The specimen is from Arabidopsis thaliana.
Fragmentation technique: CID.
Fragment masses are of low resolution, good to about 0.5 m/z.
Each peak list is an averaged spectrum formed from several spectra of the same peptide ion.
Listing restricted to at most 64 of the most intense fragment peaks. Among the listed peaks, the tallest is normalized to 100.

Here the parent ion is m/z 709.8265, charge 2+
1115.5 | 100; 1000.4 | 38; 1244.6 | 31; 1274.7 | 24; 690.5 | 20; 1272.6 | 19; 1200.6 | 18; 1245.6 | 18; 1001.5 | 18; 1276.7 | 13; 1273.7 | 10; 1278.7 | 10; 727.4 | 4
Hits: {"(itraq8)-NC(cam)NYQMER": 0.90}
PTMs: an iTRAQ 8-plex tag on the N-terminus and carbamidomethylation on C2
Elemental formula: C50[13C]7H91N18[15N]O19S2
Bond coverage: 3 of 7
Ions assigned:
b6: 1115.5
y7: 1000.4
b7: 1244.6
b7 isotope: 1245.6
y7 isotope: 1001.5